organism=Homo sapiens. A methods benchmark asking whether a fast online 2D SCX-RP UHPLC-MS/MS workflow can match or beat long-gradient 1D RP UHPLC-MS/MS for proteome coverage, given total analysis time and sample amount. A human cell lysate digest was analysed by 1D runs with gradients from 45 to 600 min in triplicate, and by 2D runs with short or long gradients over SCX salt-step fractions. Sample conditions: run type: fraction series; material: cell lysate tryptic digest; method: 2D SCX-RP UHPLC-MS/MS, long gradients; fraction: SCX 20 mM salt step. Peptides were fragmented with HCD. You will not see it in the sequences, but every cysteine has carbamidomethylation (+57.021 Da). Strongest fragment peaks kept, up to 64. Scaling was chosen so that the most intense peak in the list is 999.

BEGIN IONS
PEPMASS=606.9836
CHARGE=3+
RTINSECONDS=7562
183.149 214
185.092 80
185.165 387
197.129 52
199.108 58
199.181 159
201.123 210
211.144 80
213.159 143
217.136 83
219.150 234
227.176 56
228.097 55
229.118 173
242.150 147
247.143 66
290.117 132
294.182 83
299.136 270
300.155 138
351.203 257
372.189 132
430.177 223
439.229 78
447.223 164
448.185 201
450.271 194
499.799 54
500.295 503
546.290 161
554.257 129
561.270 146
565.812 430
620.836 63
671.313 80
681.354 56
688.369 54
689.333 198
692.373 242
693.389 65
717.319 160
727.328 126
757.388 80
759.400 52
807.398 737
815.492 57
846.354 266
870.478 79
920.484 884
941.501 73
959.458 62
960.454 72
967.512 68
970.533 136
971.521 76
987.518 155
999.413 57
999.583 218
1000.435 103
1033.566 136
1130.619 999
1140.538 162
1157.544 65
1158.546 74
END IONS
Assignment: SASAMLQPLLDNQVGFK
Conf.: very high, 99%
Modified residues: none
Chemical formula: C80H131N21O25S
Precursor mass error: -3.1 ppm
Protein's organism: Homo sapiens
Observed mass: 1817.929 Da
Identified fragments: y2 294.182 | y3 351.203 | y4 450.271 | y6 692.373 | y7 807.398 | y8 920.484 | y9 1033.566 | y10 1130.619 | y10^2 565.812 | b5 448.185 | b6 561.270 | b7 689.333 | y11-18^2 620.836 | b3-18 228.097 | b4-18 299.136 | b5-18 430.177 | b7-18 671.313 | internal-PL-28 183.149 | internal-LL-28 199.181 | internal-LD-28 201.123 | internal-PL 211.144 | internal-LL 227.176 | internal-LD 229.118 | internal-LQ 242.150 | internal-SAM 290.117 | internal-PLLDNQ 681.354